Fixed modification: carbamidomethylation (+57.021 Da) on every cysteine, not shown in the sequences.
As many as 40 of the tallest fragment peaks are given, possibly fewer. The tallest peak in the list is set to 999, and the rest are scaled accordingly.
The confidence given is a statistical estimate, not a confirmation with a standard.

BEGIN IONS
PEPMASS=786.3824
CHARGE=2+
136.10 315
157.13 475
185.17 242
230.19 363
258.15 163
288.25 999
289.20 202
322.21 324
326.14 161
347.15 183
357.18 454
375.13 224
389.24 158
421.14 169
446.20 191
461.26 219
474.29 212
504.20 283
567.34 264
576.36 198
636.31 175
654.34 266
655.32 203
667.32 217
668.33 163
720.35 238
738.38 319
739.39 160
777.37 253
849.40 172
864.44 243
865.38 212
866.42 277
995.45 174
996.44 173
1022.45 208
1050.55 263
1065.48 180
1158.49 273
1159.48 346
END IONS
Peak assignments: 136.10 -> immonium Y | 157.13 -> a2 | 185.17 -> b2 | 258.15 -> a3 or y2-H2O | 389.24 -> y3 | 504.20 -> y4 | 667.32 -> y5 | 720.35 -> y6-H2O | 738.38 -> y6 | 739.39 -> y6 isotope | 777.37 -> prec-H2O++ | 849.40 -> y7-NH3 | 866.42 -> y7 | 995.45 -> y8 | 1050.55 -> b9-H2O | 1158.49 -> y9
Plausible peptides:
1) AITQYEQAYDLEK (confidence 0.99)
Molecular formula: C70H106N16O25; Theoretical neutral mass: 1570.7515 Da; Matched intensity: 39%; Bonds covered: 8 of 12; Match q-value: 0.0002; Measured neutral mass: 1570.750 Da

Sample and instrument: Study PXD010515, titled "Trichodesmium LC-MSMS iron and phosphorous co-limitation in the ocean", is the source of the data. Taxonomy: Trichodesmium erythraeum IMS101. Digest: trypsin. MS used: Orbitrap Fusion. Fragment tolerance: 0.5 m/z.